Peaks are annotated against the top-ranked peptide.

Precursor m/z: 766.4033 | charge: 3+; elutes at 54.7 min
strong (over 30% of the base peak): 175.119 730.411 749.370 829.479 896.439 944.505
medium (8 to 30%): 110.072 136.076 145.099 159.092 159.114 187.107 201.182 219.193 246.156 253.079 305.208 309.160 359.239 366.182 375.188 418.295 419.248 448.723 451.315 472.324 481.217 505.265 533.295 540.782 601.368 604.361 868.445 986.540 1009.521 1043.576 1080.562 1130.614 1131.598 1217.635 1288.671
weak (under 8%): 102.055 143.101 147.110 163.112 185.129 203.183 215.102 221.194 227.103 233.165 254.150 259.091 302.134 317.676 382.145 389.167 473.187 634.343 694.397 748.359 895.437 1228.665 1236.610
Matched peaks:
175.119,y(1) +R
246.156,y(2) +A
359.239,y(3) +I
472.324,y(4) +L
601.368,y(5) +E
730.411,y(6) +E
829.479,y(7) +V
944.505,y(8) +D
1043.576,y(9) +V
1130.614,y(10) +S
1217.635,y(11) +S
1288.671,y(12) +A
419.248,b(1) +[iTRAQ8plex]-N
533.295,b(2) +N
634.343,b(3) +T
749.370,b(4) +D
896.439,b(5) +F
1009.521,b(6) +L
1080.562,b(7) +A
1236.610,b(9)-H2O
868.445,a(5)
159.114,int SV-CO
185.129,int LA
187.107,int SV
215.102,int VD
259.091,int EE
302.134,int SVD
389.167,int SSVD
473.187,int DVEE
102.055,Imm-E
Peptide candidates:
1. [iTRAQ8plex]-NNTDFLASSVDVEELIAR [very strong, 99%]
Modified residues: an iTRAQ 8-plex tag on the N-terminus; Formula: C92[13C]7H161N26[15N]O35; Theoretical neutral mass: 2296.1854 Da; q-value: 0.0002; Order taken from the database: none

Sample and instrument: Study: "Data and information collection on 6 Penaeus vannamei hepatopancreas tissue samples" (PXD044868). Organism: Penaeus vannamei. The sample: material: hepatopancreas; treatment: white spot syndrome virus infection; time: 12 h post infection. The protease here was trypsin. Instrument used: Q Exactive HF.